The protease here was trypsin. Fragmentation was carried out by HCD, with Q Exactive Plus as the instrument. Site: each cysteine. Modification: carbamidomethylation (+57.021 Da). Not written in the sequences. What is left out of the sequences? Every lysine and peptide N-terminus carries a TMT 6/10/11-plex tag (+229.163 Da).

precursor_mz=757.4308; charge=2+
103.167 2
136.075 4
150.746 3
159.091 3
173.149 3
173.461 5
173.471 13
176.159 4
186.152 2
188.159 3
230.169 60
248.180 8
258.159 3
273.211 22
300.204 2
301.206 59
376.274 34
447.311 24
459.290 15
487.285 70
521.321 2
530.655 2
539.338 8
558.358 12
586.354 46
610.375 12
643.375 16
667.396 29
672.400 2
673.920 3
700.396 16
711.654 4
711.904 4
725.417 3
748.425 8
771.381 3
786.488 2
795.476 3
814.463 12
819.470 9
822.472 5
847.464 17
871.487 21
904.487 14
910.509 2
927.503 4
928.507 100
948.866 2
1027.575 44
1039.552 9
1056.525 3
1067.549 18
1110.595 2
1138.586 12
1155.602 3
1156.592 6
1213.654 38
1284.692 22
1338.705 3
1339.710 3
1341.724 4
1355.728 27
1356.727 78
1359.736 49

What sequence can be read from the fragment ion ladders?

In neutral form, the 2+ precursor at m/z 757.4308 has a mass of 1512.847 Da.

y series, reading in from the C-terminus, initial value water plus a proton (19.018):
y1 376.274: +357.256 = K(+229.16)
y2 447.311: +71.037 = A
y3 610.375: +163.064 = Y
y4 667.396: +57.021 = G
y5 814.463: +147.067 = F
y6 871.487: +57.024 = G
y7 928.507: +57.020 = G
y8 1027.575: +99.068 = V
y9 1213.654: +186.079 = W
From the end of the y ladder to the whole peptide (MH+): 300.20 = A with the terminal +229.16

Beginning at a proton (1.007), read the b ions from the N-terminus:
b1 301.206: +300.199 = A with the terminal +229.16
b2 487.285: +186.079 = W
b3 586.354: +99.069 = V
b4 643.375: +57.021 = G
b5 700.396: +57.021 = G
b6 847.464: +147.068 = F
b7 904.487: +57.023 = G
b8 1067.549: +163.062 = Y
b9 1138.586: +71.037 = A
From the end of the b ladder to the whole peptide (MH+, less water): 357.26 = K(+229.16)

Peptide matched to the spectrum: AWVGGFGYAK, computed mass 1512.849 Da.

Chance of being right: 0.99
Ions assigned: 376.274 -> y1 | 447.311 -> y2 | 610.375 -> y3 | 667.396 -> y4 | 814.463 -> y5 | 871.487 -> y6 | 928.507 -> y7 | 1027.575 -> y8 | 1213.654 -> y9 | 301.206 -> b1 | 487.285 -> b2 | 586.354 -> b3 | 643.375 -> b4 | 700.396 -> b5 | 847.464 -> b6 | 904.487 -> b7 | 1067.549 -> b8 | 1138.586 -> b9 | 273.211 -> a1 | 459.290 -> a2 | 558.358 -> a3 | 672.400 -> a5 | 819.470 -> a6 | 1039.552 -> a8 | 1110.595 -> a9 | 748.425 -> precursor-H2O^2 | 136.075 -> immonium Y | 159.091 -> immonium W | 230.169 -> whole tag